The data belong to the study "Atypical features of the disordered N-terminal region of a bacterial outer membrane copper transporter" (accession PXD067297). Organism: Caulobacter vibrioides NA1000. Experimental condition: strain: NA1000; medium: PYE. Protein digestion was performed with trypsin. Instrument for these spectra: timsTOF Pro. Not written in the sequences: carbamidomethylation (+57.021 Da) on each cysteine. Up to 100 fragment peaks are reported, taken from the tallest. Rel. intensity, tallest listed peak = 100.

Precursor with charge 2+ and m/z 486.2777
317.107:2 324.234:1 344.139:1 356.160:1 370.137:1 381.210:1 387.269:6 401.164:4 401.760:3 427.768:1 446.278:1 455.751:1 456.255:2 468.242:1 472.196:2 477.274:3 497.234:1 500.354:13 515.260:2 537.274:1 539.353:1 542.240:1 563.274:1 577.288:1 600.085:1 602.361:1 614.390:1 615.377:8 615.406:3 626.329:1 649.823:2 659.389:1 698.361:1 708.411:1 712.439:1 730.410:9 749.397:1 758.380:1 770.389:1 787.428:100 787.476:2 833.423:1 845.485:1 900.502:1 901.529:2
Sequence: AIGDDLIVR (almost certain, 99%)
Matched intensity: 76%; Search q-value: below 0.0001; From protein: 2,5-dioxovalerate dehydrogenase (CCNA_02881, A0A0H3CBS0); Location: 80-88; Species: Caulobacter vibrioides; Peptide ends: one end was not made by the enzyme
Labelled peaks: y3 = 387.269, int IGDD = 401.164, b5 = 472.196, p-H2O^2 = 477.274, y4 = 500.354, y5 = 615.377, b7 = 698.361, y6 = 730.410, y7-NH3 = 770.389, y7 = 787.428, y8 = 900.502